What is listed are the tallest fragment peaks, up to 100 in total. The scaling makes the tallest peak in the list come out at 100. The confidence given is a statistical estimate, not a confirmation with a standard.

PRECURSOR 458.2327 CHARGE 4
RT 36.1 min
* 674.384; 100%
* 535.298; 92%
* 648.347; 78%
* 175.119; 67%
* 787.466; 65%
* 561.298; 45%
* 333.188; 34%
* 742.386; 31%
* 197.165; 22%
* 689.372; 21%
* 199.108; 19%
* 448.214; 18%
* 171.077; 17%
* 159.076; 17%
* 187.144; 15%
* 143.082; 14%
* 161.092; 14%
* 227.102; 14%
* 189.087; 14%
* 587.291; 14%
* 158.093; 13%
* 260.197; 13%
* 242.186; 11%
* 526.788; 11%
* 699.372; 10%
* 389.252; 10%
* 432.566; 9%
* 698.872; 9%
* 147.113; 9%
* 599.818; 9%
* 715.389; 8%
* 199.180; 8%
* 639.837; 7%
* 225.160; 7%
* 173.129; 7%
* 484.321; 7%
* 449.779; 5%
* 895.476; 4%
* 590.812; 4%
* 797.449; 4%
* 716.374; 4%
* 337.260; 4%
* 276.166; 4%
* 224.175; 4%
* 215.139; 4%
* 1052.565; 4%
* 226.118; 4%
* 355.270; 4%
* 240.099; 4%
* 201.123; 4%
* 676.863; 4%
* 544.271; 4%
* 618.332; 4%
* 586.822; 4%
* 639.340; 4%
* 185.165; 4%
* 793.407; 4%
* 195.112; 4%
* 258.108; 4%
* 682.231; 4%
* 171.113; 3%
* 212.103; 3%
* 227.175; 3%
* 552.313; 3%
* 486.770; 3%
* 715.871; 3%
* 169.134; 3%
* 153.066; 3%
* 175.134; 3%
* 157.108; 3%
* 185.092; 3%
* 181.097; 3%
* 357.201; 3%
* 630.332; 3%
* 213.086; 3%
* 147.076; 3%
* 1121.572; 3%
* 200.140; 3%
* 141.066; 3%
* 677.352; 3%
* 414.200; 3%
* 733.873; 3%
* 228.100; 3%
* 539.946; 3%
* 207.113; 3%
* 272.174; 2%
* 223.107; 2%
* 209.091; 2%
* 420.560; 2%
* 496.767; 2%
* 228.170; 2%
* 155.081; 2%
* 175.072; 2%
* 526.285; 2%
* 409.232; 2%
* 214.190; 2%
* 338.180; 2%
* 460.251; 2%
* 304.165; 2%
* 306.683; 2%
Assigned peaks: 175.119 is y1 +R | 304.165 is y2 +E | 587.291 is y4 +PW | 715.389 is y5 +K | 486.770 is y7²⁺ +TR | 535.298 is y8²⁺ +P | 357.201 is y8³⁺ | 599.818 is y9²⁺ +E | 648.347 is y10²⁺ +P | 432.566 is y10³⁺ | 698.872 is y11²⁺ +T | 742.386 is y12²⁺ +S | 159.076 is b2 +AS | 157.108 is y1-H2O | 158.093 is y1-NH3 | 1052.565 is y8-NH3 | 526.788 is y8-NH3²⁺ | 590.812 is y9-H2O²⁺ | 639.340 is y10-H2O²⁺ | 639.837 is y10-NH3²⁺ | 733.873 is y12-NH3²⁺ | 141.066 is b2-H2O | 228.100 is b3-H2O | 699.372 is y11²⁺ 13C
Candidate sequences:
- ASSTSTPEPTRKPWER 99%
Modifications: none | Elemental formula: C78H124N24O27 | Monoisotopic mass: 1828.9068 Da | Mass error: -2.8 ppm | Explained intensity: 38% | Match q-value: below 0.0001 | From protein: Protein enabled homolog (ENAH, A0A3Q2KVA7) | Position in protein: 717-732 | Taxon: Equus caballus | Measured neutral mass: 1828.902 Da | Residues whose order the peaks leave open: A1-S2, S3-T4, T10-R11, P13-W14
Probable co-eluting peptide: KLILDSAR/2 at m/z 458.28, with 242.186 is b2 | 333.188 is y3 | 355.270 is b3 | 448.214 is y4 | 561.298 is y5 | 674.384 is y6 | 787.466 is y7

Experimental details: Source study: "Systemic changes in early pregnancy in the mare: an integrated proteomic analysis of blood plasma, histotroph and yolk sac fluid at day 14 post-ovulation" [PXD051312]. organism=Equus caballus. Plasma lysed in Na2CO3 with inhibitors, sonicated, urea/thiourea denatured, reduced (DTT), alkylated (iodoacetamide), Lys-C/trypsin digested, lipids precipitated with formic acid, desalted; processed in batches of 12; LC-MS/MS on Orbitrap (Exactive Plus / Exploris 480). The proteins underwent trypsin digestion. Fragment ions were generated by HCD.